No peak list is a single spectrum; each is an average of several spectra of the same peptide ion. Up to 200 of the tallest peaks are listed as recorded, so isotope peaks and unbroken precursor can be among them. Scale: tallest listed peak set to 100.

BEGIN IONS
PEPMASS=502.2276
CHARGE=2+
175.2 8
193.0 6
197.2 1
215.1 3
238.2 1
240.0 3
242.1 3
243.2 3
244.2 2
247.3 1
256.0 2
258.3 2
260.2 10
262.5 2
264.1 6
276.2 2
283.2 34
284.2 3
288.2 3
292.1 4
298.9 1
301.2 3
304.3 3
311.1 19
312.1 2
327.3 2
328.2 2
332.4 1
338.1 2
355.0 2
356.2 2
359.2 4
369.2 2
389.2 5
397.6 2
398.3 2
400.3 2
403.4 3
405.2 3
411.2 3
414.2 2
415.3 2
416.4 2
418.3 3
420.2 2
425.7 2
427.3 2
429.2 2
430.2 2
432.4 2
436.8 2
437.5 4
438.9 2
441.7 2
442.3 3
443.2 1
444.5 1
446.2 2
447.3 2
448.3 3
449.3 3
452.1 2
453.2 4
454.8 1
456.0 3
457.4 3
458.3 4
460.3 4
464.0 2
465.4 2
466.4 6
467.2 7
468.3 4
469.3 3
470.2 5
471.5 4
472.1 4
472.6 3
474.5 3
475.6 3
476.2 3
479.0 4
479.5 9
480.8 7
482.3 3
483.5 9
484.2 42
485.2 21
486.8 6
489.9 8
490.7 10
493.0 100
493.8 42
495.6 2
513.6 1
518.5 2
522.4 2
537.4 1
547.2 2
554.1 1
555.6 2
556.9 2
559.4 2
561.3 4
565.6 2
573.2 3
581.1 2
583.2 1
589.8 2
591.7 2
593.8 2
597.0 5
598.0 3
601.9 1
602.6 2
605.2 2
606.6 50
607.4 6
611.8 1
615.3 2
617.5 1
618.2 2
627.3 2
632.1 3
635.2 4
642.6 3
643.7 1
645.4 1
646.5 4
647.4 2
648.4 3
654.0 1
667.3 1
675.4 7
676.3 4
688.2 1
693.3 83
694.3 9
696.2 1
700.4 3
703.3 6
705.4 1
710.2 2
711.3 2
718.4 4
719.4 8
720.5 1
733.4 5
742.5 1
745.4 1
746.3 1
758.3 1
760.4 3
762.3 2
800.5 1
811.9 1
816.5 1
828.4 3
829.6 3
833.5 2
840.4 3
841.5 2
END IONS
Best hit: YFSNSTER
Probability correct: 95%
Modified residues: none | Molecular formula: C43H62N12O16 | Theoretical neutral mass: 1002.4407 Da | Matched intensity: 38% | Bonds covered: 6 of 7 | Organism: Schizosaccharomyces pombe | Stretches of unproven order: N4-S5
Fragment matches:
ion	m/z
y1	175.2
a2	283.2
b2	311.1
y3	405.2
precursor-H2O++	493.0
y5	606.6
y5 iso1	607.4
y6	693.3
y6 iso1	694.3
b6	700.4
y7	840.4
y7 iso1	841.5

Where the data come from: Sample: Schizosaccharomyces pombe. Method used for fragmentation: CID. Low-resolution MS/MS; allow 0.5 m/z on fragment masses.